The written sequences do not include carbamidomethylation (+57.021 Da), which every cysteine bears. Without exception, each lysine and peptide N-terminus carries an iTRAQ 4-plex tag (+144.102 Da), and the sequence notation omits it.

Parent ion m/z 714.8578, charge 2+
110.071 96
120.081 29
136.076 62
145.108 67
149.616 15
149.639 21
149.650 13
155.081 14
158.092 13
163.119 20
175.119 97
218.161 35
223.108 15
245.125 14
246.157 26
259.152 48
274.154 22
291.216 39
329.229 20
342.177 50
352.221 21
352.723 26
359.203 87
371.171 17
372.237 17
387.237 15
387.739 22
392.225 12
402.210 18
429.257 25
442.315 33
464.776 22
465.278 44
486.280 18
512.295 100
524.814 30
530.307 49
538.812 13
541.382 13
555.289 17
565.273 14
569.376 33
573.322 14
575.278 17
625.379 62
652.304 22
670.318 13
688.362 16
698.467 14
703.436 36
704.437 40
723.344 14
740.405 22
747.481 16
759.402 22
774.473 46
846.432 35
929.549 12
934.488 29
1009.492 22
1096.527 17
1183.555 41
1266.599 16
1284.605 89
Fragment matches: y1+ +R at 175.119, y3+ +PS at 359.203, y5+ +SE at 575.278, y6+ +L at 688.362, y7+ +A at 759.402, y8+ +S at 846.432, y9+ +Y at 1009.492, y10+ +S at 1096.527, y11+ +S at 1183.555, b1+ +T at 246.157, b5+ at 670.318, y1-NH3+ at 158.092, y2-NH3+ at 245.125, y3-NH3+ at 342.177, b3-H2O+ at 402.210, b4-H2O+ at 565.273, b5-H2O+ at 652.304, b6-H2O+ at 723.344, a1+ at 218.161, a3+ at 392.225, imm(Y) at 136.076, whole tag at 145.108
Rank 1: TSSYSALSEPSR, probability 0.99
Modified residues: only the fixed ones | Formula: C57[13C]3H97N16[15N]O23 | Share of listed intensity explained: 36% | Backbone bonds with an ion: 9 of 11 | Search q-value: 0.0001 | From protein: Enoyl-[acyl-carrier-protein] reductase, mitochondrial (Mecr, Q9DCS3)

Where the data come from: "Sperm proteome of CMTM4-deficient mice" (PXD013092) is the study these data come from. The sample was sourced from Mus musculus. Sample conditions: material: sperm; itraq mix: Cmtm4 knockout and wild type. Proteins were proteolysed with trypsin. Measurements were performed with Q Exactive as the instrument.